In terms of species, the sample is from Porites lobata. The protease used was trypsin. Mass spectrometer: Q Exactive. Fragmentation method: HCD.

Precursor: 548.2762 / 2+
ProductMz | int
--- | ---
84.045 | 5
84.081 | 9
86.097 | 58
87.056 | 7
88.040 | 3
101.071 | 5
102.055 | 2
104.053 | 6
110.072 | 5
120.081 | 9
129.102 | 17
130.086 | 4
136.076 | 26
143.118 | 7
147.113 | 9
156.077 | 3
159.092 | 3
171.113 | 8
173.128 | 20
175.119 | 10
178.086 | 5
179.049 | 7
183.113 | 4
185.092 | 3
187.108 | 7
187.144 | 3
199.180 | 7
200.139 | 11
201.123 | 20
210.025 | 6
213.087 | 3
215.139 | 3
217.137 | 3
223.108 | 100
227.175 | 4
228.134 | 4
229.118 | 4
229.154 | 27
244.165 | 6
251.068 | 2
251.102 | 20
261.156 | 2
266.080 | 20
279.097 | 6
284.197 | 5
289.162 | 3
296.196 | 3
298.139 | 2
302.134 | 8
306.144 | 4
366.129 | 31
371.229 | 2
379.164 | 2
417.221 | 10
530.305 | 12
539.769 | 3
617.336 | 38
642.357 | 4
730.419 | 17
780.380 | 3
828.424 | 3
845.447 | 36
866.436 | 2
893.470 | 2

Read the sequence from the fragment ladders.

A neutral mass of 1094.538 Da follows from the precursor at m/z 548.2762 with charge 2+.

y ions, from the C-terminus, starting at water plus a proton (19.018):
y1 175.119: +156.101 = R
y2 289.162: +114.043 = N
y3 417.221: +128.059 = Q
y4 530.305: +113.084 = L/I
y5 617.336: +87.031 = S
y6 730.419: +113.083 = L/I
y7 845.447: +115.028 = D
Taking the last y ion from MH+ leaves 250.10 = perhaps S + Y (order unknown)

b-ion ladder, read starting at the N-terminus, from a single proton (1.007):
b2 251.102: +250.095 = perhaps S + Y (order unknown)
b3 366.129: +115.027 = D

These singly charged ions give only part of the sequence: {250.095}DLSLQNR. I and L are not distinguished.

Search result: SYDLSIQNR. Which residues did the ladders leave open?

250.095: SY, 250.095 by calculation
Its calculated mass is 1094.536 Da, and the precursor gives 1094.538.

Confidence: very high
Ion assignments:
ion	m/z
y1	175.119
y2	289.162
y3	417.221
y4	530.305
y5	617.336
y6	730.419
y7	845.447
b2	251.102
b3	366.129
y7-NH3	828.424
a2	223.108
internal LS-CO	173.128
internal LS-H2O	183.113
internal LS	201.123
internal DL	229.118
internal YD	279.097
imm(Q-NH3)	84.045
imm(L/I)	86.097
imm(N)	87.056
imm(D)	88.040
imm(Q)	101.071
imm(Y)	136.076